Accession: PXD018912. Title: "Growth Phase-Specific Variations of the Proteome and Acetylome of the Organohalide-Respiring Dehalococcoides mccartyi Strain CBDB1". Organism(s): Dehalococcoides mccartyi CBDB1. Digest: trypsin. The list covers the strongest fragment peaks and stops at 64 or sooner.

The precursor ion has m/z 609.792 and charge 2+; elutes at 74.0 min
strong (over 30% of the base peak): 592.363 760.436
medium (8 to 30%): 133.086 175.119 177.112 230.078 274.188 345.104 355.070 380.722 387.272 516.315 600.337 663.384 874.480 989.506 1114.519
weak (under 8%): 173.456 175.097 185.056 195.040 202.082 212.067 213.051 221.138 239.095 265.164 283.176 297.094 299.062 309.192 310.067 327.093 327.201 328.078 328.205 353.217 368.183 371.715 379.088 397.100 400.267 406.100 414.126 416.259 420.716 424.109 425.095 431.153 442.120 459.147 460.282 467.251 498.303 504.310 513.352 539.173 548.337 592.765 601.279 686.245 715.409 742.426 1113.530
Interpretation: DNDNPFELVR, probability 0.99
Mods: none
Molecular formula: C52H79N15O19
Calculated mass: 1217.5677 Da
Bonds covered: 8 of 9
Observed mass: 1217.569 Da
Order taken from the database: D1-N2
Annotation: 175.12 = y1+; 202.08 = a2+; 212.07 = b2-H2O+; 213.05 = b2-NH3+; 230.08 = b2+; 274.19 = y2+; 327.09 = b3-H2O+; 328.08 = b3-NH3+; 345.10 = b3+; 371.72 = y6-H2O++; 380.72 = y6++; 387.27 = y3+; 431.15 = a4+; 442.12 = b4-NH3+; 459.15 = b4+; 498.30 = y4-H2O+; 516.32 = y4+; 539.17 = b5-NH3+; 601.28 = precursor-NH3++; 663.38 = y5+; 686.25 = b6-NH3+; 742.43 = y6-H2O+; 760.44 = y6+; 874.48 = y7+; 989.51 = y8+